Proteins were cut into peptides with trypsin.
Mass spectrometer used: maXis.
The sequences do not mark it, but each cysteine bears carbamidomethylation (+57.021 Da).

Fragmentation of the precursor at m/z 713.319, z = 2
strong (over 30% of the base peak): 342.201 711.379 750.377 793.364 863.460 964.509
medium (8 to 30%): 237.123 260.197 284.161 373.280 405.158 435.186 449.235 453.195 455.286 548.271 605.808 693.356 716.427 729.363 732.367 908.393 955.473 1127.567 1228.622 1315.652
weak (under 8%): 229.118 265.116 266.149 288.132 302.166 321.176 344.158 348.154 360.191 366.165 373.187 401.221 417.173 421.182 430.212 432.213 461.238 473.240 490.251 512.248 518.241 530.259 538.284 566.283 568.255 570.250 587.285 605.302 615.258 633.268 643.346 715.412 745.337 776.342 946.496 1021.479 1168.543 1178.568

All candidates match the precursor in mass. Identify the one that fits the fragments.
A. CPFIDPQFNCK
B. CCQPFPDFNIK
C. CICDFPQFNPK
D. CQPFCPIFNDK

A. Count the b and y ions that match: 9 for A, 1 for B, 0 for C and 0 for D.

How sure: 0.99
Annotated peaks: {"405.158": "b3", "421.182": "y3", "518.241": "b4", "568.255": "y4", "615.258": "b5-H2O", "633.268": "b5", "776.342": "y6-NH3", "793.364": "y6", "908.393": "y7", "1021.479": "y8", "1168.543": "y9"}